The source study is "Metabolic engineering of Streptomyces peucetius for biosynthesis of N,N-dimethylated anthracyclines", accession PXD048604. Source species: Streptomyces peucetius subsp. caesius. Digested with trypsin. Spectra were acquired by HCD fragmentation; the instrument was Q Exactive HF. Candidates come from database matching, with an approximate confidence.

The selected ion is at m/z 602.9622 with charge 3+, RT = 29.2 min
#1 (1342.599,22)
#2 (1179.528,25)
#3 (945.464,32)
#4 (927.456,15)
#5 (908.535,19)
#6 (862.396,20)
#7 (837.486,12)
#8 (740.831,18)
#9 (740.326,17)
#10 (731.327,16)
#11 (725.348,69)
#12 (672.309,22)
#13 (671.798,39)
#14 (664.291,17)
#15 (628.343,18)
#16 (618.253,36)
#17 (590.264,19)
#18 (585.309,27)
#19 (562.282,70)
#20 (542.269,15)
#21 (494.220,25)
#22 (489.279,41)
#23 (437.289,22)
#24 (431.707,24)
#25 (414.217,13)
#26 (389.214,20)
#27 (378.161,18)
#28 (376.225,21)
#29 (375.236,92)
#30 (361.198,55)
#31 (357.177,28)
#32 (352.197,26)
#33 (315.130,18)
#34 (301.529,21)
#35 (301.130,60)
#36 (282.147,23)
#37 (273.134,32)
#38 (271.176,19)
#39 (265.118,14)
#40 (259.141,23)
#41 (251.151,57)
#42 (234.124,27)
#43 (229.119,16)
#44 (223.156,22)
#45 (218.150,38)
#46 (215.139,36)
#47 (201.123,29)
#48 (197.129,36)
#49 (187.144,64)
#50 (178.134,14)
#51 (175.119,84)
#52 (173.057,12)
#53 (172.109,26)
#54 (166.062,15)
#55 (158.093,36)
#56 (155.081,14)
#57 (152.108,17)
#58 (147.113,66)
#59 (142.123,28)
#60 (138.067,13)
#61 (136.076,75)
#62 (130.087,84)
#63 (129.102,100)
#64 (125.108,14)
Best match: LTLHYTTDHYGEGTAK
Certainty: 99%
Modifications: none
Formula: C80H119N21O27
Monoisotopic mass: 1805.8584 Da
Precursor error: +3.5 ppm
Bond coverage: 10 of 15
Protein's organism: Streptomyces peucetius
Measured neutral mass: 1805.865 Da
Residues whose order the peaks leave open: L1-T2, T6-D8, G11-E12, G13-T14
Assigned peaks: 129.102 y1-18, 130.087 y1-17, 136.076 imm Y, 147.113 y1, 187.144 a2, 197.129 b2-18, 201.123 y2-17, 215.139 b2, 218.150 y2, 223.156 int. LH-28, 251.151 int. LH, 265.118 int. YT, 273.134 y6-17^2, 301.130 int. HY, 352.197 int. TLH, 376.225 y4, 414.217 int. LHY, 431.707 y8^2, 562.282 y6, 590.264 y11^2, 628.343 b5, 671.798 y12^2, 725.348 y7, 731.327 y13-18^2, 740.326 y13^2, 740.831 y13^2 13C, 862.396 y8, 927.456 b8-18, 945.464 b8, 1179.528 y11, 1342.599 y12